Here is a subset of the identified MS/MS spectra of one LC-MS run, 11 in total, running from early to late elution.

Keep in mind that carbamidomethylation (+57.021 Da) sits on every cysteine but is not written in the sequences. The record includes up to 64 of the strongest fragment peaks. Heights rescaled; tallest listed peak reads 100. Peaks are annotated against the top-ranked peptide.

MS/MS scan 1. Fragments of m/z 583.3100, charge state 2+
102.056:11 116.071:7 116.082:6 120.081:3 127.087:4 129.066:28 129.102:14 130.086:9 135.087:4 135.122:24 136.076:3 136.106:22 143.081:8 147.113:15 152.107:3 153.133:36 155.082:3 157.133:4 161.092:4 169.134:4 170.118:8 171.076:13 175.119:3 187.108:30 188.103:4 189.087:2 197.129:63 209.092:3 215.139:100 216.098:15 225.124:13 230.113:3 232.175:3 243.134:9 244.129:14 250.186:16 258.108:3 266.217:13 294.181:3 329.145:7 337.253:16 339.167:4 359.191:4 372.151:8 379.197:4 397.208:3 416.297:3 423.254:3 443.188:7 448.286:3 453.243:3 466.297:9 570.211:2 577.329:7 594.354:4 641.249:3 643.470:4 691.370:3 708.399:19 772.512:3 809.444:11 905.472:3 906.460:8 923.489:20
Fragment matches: a2 215.14; y1 153.13; y1-H2O 135.12; y1-NH3 136.11; y8 923.49; y6 708.40; y3 337.25; NT internal 216.10; b2-H2O 225.12; y2 266.22; a1 102.06; y7 809.44; b2 243.13; y4 466.30; NQE internal 372.15; y8-NH3 906.46; QEA internal 329.15; y5-NH3 577.33; NQEA internal 443.19; y5 594.35; NT-CO internal 188.10; b3-H2O 339.17; QE internal 258.11; y8-H2O 905.47; QE-CO internal 230.11; y4-H2O 448.29; y6-NH3 691.37; y8-H2O^2 453.24
Peptide candidates:
  EINTNQEALK[Label:13C(6)] | 0.99
Precursor error: -2.4 ppm; Taxon: Mus musculus

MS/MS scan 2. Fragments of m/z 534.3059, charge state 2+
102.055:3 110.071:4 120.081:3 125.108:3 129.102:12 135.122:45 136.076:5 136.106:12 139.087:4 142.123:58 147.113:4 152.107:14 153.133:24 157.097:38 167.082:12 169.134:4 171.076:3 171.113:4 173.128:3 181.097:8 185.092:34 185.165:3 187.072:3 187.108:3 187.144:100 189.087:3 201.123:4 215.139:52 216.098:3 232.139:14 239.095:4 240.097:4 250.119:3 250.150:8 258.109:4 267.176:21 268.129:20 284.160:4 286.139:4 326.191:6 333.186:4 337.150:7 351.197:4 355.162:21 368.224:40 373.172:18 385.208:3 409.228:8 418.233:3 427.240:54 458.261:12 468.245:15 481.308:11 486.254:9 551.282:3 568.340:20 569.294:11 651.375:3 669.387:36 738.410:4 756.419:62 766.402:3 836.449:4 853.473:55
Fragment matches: a2 187.14; y7 756.42; y8 853.47; y8^2 427.24; b2 215.14; y1-H2O 135.12; y3 368.22; PS-CO internal 157.10; y6 669.39; PS internal 185.09; y1 153.13; y2 267.18; TPS-H2O internal 268.13; y5 568.34; PSTS internal 373.17; PS-H2O internal 167.08; y1-NH3 136.11; y4 481.31; b6-H2O 569.29; PSTSI internal 486.25; y2-NH3 250.15; y6-H2O^2 326.19; TPS internal 286.14; y3-NH3 351.20; SI internal 201.12; y8-NH3 836.45; y7-H2O 738.41; ST-H2O internal 171.08; y8-H2O^2 418.23; SI-CO internal 173.13; TN internal 216.10; y6-H2O 651.38; ST internal 189.09
Peptide candidates:
  ITPSTSITNK[Label:13C(6)] | 0.99
Precursor error: +0.6 ppm; Taxon: Mus musculus

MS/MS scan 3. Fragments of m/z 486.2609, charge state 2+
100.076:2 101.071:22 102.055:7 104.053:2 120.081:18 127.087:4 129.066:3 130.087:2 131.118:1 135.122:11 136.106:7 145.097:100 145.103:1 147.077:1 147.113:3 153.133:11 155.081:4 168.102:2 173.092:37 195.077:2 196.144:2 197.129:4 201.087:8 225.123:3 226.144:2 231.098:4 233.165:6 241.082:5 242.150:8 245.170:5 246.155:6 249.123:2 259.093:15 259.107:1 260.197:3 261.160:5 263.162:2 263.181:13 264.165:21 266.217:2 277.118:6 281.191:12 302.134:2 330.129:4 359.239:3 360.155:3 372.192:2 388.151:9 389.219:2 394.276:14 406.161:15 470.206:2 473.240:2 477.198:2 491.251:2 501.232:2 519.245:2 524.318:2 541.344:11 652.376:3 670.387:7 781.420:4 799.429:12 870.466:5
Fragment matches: a2 145.10; b2 173.09; Q immonium 101.07; y2-NH3 264.17; F immonium 120.08; EEF internal 406.16; EE internal 259.09; y3 394.28; y2-H2O 263.18; y2 281.19; y6 799.43; y1-H2O 135.12; y4 541.34; y1 153.13; EEF-H2O internal 388.15; AE internal 201.09; LQ internal 242.15; y5 670.39; y1-NH3 136.11; E immonium 102.06; EF internal 277.12; FL-CO internal 233.17; FL internal 261.16; EE-H2O internal 241.08; y7 870.47; AEE internal 330.13; EE-CO internal 231.10; y6-H2O 781.42; b2-H2O 155.08; y5-H2O 652.38; b3 302.13; EF-CO internal 249.12; FLQ internal 389.22; EEFL internal 519.25; y4-NH3 524.32; AEEF internal 477.20; EF-H2O internal 259.11
Peptide candidates:
  TAEEFLQK[Label:13C(6)] | 0.99
Precursor error: +0.6 ppm; Taxon: Mus musculus

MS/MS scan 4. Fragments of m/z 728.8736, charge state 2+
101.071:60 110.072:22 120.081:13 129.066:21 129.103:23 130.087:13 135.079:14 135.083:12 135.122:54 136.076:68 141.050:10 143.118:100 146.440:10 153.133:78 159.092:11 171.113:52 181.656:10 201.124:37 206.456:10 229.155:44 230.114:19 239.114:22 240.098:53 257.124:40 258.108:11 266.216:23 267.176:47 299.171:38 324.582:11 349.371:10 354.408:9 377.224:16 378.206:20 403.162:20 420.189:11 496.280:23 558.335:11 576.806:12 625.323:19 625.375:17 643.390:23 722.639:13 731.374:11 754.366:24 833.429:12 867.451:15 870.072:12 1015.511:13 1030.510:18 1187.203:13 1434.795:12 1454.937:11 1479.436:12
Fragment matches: a2 143.12; y1 153.13; Y immonium 136.08; Q immonium 101.07; y1-H2O 135.12; b2 171.11; y2 267.18; b3 299.17; y6 754.37; y4 496.28; y3-NH3 378.21; y5 625.32; y8 1030.51; y3-H2O 377.22; y7 867.45; QQY internal 420.19
Peptide candidates:
  AVQQYLEETQNK[Label:13C(6)] | 0.99
Precursor error: +1.7 ppm; Taxon: Mus musculus

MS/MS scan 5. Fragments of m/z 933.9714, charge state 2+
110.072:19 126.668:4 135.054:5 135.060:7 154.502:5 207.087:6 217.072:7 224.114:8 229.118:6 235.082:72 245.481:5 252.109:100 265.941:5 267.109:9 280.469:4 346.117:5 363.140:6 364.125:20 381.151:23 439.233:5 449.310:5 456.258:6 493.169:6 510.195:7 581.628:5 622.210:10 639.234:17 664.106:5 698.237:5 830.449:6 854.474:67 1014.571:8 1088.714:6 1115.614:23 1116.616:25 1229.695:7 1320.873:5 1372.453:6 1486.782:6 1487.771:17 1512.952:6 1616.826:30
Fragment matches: b2 252.11; b2-NH3 235.08; y11 isotope 1116.62; y11 1115.61; b3 381.15; b3-NH3 364.13; H immonium 110.07; b5 639.23; b5-NH3 622.21; HE internal 267.11; a2 224.11; y10 1014.57; b4 510.20; y14 1486.78; y2-NH3 229.12; b4-NH3 493.17; y8 830.45; b3-H2O 363.14
Peptide candidates:
  NHEEEITALRSQVGGQV | 0.90
Precursor error: +2.7 ppm; Taxon: Mus musculus; Peptide ends: one end was not made by the enzyme

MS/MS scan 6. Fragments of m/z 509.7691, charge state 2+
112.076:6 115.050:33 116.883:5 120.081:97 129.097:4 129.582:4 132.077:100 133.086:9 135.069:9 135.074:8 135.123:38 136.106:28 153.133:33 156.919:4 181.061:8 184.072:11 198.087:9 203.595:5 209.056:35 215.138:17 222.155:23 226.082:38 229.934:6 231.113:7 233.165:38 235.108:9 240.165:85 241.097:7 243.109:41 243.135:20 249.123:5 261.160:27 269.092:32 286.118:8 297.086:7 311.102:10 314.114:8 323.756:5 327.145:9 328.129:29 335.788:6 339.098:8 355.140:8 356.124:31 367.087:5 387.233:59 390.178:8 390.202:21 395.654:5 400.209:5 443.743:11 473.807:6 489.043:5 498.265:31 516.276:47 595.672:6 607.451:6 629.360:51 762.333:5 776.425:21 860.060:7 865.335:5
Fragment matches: F immonium 120.08; y2 240.17; y3 387.23; y5 629.36; y4 516.28; b2 243.11; FL-CO internal 233.17; b2-NH3 226.08; y1-H2O 135.12; y1 153.13; y4-H2O 498.27; y1-NH3 136.11; FL internal 261.16; y2-H2O 222.16; y6 776.43; FLE internal 390.20; LE internal 243.14; LE-CO internal 215.14; y7-H2O^2 443.74; FS internal 235.11; b3 390.18
Peptide candidates:
  NQFLEFSK[Label:13C(6)] | 0.99
Precursor error: +1.0 ppm

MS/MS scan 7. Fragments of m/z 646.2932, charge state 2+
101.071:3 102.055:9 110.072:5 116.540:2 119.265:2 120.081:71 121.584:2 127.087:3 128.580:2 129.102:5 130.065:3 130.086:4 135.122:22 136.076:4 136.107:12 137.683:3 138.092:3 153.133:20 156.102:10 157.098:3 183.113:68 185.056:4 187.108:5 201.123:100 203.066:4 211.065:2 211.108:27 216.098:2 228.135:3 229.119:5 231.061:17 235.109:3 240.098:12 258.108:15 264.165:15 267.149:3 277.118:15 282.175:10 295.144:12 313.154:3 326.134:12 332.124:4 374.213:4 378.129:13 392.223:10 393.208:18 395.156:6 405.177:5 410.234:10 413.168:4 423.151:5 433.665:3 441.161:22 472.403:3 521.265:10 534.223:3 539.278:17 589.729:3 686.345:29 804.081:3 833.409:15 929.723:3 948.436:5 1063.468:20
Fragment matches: a2 201.12; F immonium 120.08; y5 686.35; b2-H2O 211.11; y1-H2O 135.12; b4-H2O 441.16; y8 1063.47; y1 153.13; y3-NH3 393.21; DD internal 231.06; y4 539.28; y2-H2O 264.17; EQ internal 258.11; y6 833.41; FE internal 277.12; DDF internal 378.13; b3-H2O 326.13; FF internal 295.14; EQ-H2O internal 240.10; y1-NH3 136.11; y4-H2O 521.27; y2 282.18; y3-H2O 392.22; y3 410.23; a1 102.06; FEQ internal 405.18; b2 229.12; y7 948.44; DD-CO internal 203.07; Q immonium 101.07; FF-CO internal 267.15; FEQE internal 534.22
Peptide candidates:
  EVDDFFEQEK[Label:13C(6)] | 0.99
Precursor error: +0.5 ppm; Taxon: Mus musculus

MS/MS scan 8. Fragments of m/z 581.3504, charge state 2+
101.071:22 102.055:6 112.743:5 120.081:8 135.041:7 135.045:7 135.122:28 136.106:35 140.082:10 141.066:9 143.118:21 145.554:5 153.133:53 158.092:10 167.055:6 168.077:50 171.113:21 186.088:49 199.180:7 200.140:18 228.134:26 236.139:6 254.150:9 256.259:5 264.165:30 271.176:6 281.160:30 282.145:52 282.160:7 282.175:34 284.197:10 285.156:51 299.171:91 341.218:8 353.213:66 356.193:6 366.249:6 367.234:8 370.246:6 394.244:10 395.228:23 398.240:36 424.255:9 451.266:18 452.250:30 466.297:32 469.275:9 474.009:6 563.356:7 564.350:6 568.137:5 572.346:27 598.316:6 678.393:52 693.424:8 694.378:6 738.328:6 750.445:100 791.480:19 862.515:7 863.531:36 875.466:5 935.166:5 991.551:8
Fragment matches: y7 750.45; b3 299.17; y3 353.21; y1 153.13; b3-NH3 282.15; b7-H2O 678.39; GIN internal 285.16; b2-H2O 168.08; b2 186.09; y8 863.53; LGIN internal 398.24; y1-NH3 136.11; y2 282.18; y4 466.30; b3-H2O 281.16; b5-NH3 452.25; y2-H2O 264.17; y1-H2O 135.12; prec-H2O^2 572.35; IN internal 228.13; b4-NH3 395.23; a1 101.07; GL-CO internal 143.12; GL internal 171.11; b8-H2O 791.48; b5-H2O 451.27; IN-CO internal 200.14; b4-H2O 394.24; a2 158.09; GLL internal 284.20; b5 469.28; INI internal 341.22; b10-H2O 991.55; y6 693.42; b9-H2O 862.52; y5-NH3^2 282.16; E immonium 102.06; b6-H2O 564.35; a3 271.18
Peptide candidates:
  QGLLGINIAEK[Label:13C(6)] | 0.99
Precursor error: +0.2 ppm; Taxon: Mus musculus

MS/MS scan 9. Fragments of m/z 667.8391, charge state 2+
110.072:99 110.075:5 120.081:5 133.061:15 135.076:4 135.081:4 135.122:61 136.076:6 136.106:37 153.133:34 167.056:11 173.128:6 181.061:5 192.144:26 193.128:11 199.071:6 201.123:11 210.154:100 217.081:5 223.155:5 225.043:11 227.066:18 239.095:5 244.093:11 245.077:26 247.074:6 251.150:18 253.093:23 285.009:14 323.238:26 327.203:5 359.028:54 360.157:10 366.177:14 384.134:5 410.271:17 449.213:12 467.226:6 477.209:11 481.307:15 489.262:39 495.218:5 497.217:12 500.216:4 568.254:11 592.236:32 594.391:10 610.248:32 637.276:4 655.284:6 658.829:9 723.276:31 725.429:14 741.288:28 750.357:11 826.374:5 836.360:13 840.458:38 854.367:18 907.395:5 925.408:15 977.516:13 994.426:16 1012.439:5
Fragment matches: y2 210.15; H immonium 110.07; y1-H2O 135.12; y9^2 489.26; y8 840.46; y1-NH3 136.11; y1 153.13; b5-H2O 592.24; b5 610.25; b6-H2O 723.28; b6 741.29; y3 323.24; y2-H2O 192.14; b2 245.08; HD internal 253.09; LH internal 251.15; b2-H2O 227.07; b7 854.37; y4 410.27; b9-H2O 994.43; b8 925.41; y5 481.31; y7 725.43; DLH internal 366.18; y9 977.52; b7-H2O 836.36; LHDM internal 497.22; SL internal 201.12; b4-H2O 477.21; y2-NH3 193.13; y6 594.39; DML internal 360.16; prec-H2O^2 658.83; DM internal 247.07; SL-CO internal 173.13; a4 467.23; LH-CO internal 223.16; a7 826.37; b9 1012.44; b8-H2O 907.40; b4 495.22; a2 217.08; HDM internal 384.13
Peptide candidates:
  EDLHDMLASLGK[Label:13C(6)] | 0.99
Precursor error: -0.5 ppm

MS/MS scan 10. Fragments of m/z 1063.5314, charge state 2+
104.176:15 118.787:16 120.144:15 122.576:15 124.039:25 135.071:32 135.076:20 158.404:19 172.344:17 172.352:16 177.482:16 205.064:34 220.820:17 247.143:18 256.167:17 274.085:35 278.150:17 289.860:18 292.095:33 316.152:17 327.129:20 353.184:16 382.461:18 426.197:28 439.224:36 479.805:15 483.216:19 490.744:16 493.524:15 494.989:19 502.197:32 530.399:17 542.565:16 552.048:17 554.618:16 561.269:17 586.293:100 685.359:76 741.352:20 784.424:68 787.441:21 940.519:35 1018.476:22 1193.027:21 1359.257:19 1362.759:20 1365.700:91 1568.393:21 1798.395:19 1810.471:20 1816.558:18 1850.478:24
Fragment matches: y5 586.29; y13 1365.70; y6 685.36; y7 784.42; y4 439.22; y9 940.52; b3-H2O 274.09; b2 205.06; b3 292.10; b5-NH3 502.20; PDNV internal 426.20; PDN internal 327.13; PDNVG internal 483.22; VF internal 247.14; VGV internal 256.17
Peptide candidates:
  GM[Oxidation]SLNLEPDNVGVVVFGNDK[Label:13C(6)] | 0.90
Precursor error: +1.2 ppm; Taxon: Mus musculus

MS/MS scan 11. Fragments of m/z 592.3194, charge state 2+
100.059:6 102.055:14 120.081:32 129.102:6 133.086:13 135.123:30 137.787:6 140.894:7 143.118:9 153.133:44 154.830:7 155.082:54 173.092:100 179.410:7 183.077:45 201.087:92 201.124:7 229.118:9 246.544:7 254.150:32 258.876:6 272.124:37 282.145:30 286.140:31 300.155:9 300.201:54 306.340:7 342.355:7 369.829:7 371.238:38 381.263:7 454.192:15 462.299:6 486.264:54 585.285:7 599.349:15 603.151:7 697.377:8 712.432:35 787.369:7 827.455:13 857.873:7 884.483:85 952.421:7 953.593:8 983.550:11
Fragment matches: a2 173.09; b2 201.09; y8 884.48; y4 486.26; y2 300.20; b2-H2O 183.08; y1 153.13; y3 371.24; VGD internal 272.12; y6 712.43; F immonium 120.08; GDL internal 286.14; y1-H2O 135.12; b3-H2O 282.15; y5 599.35; b5-H2O 454.19; a1 102.06; y7 827.46; y9 983.55; DL internal 229.12; b3 300.16; DL-CO internal 201.12; b6 585.29
Peptide candidates:
  EAVGDLLDAFK[Label:13C(6)] | 0.99
Precursor error: +1.2 ppm; Taxon: Mus musculus

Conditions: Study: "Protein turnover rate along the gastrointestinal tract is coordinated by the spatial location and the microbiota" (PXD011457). Organism(s): Mus musculus. Sample conditions: treatment: germ-free. Proteolytic enzyme: trypsin. The fragmentation method was HCD.